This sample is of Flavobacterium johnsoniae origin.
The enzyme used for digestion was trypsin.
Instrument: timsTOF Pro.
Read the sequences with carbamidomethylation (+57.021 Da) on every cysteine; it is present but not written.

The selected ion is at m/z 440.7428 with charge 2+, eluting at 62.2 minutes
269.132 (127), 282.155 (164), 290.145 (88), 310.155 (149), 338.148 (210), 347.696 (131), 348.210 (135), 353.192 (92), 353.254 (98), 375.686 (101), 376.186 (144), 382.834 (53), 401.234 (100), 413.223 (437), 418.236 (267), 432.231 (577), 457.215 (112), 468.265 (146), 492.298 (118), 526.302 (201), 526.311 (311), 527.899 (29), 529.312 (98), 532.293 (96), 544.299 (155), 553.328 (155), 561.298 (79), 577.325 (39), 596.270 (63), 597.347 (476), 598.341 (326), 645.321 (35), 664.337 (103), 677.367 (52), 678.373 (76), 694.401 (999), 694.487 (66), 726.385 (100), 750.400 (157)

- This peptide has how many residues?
  7 residues.

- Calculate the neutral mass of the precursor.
  With 1.00728 as the proton mass, (m/z − 1.00728) × 2 = 879.471 Da.

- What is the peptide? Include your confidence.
  WPAIHTR (95%)

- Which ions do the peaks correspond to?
  y6 at 694.401 | parent-NH3 2+ at 432.231 | y5 at 597.347 | y3 at 413.223 | y4 at 526.311 | b4 at 468.265 | y6-NH3 at 677.367

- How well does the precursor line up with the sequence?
  Taking 440.7430 as the calculated m/z, the error equals -0.5 ppm.